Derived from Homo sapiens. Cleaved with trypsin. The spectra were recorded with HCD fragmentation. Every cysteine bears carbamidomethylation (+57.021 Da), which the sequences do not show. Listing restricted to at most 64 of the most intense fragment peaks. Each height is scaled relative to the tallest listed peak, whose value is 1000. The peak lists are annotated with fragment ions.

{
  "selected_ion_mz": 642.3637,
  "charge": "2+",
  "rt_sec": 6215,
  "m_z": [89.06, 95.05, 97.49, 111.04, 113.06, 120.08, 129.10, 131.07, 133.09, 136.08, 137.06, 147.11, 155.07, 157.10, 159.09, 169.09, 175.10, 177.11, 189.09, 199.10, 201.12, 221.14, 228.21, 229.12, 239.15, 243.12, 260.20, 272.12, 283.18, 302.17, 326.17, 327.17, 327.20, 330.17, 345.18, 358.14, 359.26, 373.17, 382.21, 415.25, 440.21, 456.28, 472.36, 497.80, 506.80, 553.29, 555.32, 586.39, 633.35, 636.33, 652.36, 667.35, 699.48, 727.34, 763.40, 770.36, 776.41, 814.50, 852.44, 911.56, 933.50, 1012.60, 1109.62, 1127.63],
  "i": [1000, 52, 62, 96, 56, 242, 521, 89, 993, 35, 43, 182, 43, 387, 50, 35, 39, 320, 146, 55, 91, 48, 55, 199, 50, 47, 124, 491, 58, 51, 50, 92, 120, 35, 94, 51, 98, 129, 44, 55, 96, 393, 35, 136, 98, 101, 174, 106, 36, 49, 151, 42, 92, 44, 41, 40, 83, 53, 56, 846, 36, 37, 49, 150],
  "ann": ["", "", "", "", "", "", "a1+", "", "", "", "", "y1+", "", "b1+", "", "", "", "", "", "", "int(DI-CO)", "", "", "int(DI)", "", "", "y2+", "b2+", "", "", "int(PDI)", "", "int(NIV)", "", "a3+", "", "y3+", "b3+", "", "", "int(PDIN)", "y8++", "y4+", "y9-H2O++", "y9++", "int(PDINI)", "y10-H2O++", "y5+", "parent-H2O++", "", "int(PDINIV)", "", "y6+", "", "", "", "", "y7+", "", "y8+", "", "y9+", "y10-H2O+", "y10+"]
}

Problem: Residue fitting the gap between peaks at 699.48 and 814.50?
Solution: Subtraction gives 115.02, which matches the residue mass of aspartate (D) (115.03).

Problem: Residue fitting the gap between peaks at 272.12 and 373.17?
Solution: A residue mass of 101.05, that of threonine (T), matches the observed gap of 101.05.

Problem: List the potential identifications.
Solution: [+43.0058]-LDTPDINIVLK
Posterior probability: 99%

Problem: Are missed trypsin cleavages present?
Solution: No missed sites.

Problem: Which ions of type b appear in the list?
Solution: b1, b2 and b3.

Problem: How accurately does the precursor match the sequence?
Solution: Calculated m/z 642.3639 implies an error of -0.3 ppm.